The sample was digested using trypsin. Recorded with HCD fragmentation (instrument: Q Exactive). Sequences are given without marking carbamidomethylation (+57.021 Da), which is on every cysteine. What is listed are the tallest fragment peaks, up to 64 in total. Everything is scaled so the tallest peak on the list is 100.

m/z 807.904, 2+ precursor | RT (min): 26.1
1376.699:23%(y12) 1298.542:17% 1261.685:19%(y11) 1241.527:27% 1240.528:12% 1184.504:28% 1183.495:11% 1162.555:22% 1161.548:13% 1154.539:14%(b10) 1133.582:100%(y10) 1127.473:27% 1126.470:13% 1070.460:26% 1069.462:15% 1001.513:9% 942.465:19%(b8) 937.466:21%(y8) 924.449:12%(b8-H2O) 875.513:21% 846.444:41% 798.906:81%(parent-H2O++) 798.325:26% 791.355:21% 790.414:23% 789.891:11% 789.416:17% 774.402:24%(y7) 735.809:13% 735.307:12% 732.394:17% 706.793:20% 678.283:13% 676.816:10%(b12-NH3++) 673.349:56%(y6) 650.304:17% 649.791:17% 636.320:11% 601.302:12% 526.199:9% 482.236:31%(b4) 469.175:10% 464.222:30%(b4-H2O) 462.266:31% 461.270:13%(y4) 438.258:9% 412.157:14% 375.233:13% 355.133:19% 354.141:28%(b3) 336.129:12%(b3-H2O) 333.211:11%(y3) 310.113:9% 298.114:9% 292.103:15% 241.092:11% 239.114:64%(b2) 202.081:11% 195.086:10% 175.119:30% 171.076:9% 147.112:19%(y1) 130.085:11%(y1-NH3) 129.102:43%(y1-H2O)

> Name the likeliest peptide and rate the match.
HTDKPVYTPDQSVK [90%]

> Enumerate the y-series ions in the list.
y1, y3, y4, y6, y7, y8, y10, y11 and y12.

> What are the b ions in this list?
b2, b3, b4, b8 and b10.